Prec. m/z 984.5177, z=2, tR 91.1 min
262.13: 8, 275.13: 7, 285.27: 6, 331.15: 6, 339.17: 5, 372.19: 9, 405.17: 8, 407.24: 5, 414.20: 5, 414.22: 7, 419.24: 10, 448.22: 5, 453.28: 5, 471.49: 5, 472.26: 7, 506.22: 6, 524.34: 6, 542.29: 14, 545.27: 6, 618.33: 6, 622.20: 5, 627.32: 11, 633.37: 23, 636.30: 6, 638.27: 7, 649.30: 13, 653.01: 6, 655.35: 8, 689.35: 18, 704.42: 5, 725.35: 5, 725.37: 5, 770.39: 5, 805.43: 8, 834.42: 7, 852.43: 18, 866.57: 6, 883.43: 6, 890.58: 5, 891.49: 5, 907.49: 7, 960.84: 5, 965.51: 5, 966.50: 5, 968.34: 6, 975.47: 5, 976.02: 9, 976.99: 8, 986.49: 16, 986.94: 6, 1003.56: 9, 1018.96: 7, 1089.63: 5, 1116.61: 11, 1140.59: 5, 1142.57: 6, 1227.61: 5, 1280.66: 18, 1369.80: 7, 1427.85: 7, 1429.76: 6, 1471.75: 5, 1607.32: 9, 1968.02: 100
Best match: IGAAASAFYINNAATIFPR (90%)
Bonds covered: 7 of 18; Neutral mass: 1967.021 Da
Interpreted peaks:
  419.24 y3
  633.37 y5
  704.42 y6
  1116.61 y10
  542.29 b7
  689.35 b8
  852.43 b9
  965.51 b10
  986.49 y9-NH3
  834.42 b9-H2O
  976.02 p-NH3^2+

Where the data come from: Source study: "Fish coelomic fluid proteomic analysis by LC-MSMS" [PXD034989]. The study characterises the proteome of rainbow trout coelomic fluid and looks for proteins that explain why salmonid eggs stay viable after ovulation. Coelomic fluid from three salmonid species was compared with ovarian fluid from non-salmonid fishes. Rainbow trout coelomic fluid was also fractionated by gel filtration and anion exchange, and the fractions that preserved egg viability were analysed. The peptides result from digestion with trypsin. Analysis was carried out on timsTOF Pro.